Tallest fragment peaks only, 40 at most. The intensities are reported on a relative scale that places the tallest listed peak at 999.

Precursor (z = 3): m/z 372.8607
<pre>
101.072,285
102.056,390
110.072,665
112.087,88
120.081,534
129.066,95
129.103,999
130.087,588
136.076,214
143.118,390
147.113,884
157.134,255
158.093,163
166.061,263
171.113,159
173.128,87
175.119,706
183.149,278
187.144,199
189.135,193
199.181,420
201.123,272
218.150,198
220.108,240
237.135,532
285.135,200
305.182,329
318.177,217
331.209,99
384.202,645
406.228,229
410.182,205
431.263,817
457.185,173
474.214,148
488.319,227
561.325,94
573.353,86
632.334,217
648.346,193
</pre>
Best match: VHFPETTSAK (99%)
Modifications: none | Formula: C50H77N13O16 | Calculated mass: 1115.5611 Da | Mass error: -0.8 ppm | Intensity explained: 48% | Bond coverage: 6 of 9 | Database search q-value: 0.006 | Species: Neurospora crassa | Measured neutral mass: 1115.560 Da | Order not fixed by the main ion series: V1-H2, P4-T6
Peak identities:
E immonium	102.056
H immonium	110.072
F immonium	120.081
y1-H2O	129.103
y1-NH3	130.087
y1	147.113
y2-NH3	201.123
y2	218.150
b2	237.135
y3	305.182
b3	384.202
y4	406.228

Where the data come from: This sample is of Neurospora crassa origin. The sample: strain: FGSC 2489; genotype: wild type; medium: Vogel's salts, pre-grown on 2% sucrose; treatment: D-galacturonic acid + L-rhamnose; dose: 1 mM each; time: 2 minute. Proteins were subjected to digestion with trypsin. For these measurements the instrument was Q Exactive.